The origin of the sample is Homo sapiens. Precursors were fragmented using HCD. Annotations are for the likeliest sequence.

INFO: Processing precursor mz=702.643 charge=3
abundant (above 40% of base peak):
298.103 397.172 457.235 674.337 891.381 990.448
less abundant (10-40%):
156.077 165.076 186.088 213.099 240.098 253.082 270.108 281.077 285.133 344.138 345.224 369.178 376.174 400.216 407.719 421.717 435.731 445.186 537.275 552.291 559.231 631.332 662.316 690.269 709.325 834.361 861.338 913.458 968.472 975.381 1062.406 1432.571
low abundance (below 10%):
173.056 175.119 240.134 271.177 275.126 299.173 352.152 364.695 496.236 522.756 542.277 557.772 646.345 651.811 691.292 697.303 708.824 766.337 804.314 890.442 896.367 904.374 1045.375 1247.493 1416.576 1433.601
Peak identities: 156.077 -> y(1) | 213.099 -> y(2) | 344.138 -> y(3) | 445.186 -> y(4) | 559.231 -> y(5) | 690.269 -> y(6) | 804.314 -> y(7) | 861.338 -> y(8) | 975.381 -> y(9) | 1062.406 -> y(10) | 1432.571 -> y(14) | 904.374 -> y(17)^2 | 186.088 -> b(2) | 299.173 -> b(3) | 400.216 -> b(4) | 537.275 -> b(5) | 674.337 -> b(6) | 421.717 -> b(8)^2 | 913.458 -> b(9) | 457.235 -> b(9)^2 | 522.756 -> b(10)^2 | 651.811 -> b(13)^2 | 708.824 -> b(14)^2 | 1045.375 -> y(10)-NH3 | 271.177 -> a(3) | 646.345 -> a(6) | 240.134 -> internal-PAA | 376.174 -> internal-THH
Candidate: (+43.01)-AALTHHPAAMSNGNMNTMGH
Conf.: very strong, 99%
Alternative assignments: -
Chemical formula: C84H132N30O28S3; Calculated monoisotopic mass: 2104.8989 Da; Protein match: Cyclic AMP-responsive element-binding protein 5 (CREB5, Q02930); Protein positions: 238-257; Protein's organism: Homo sapiens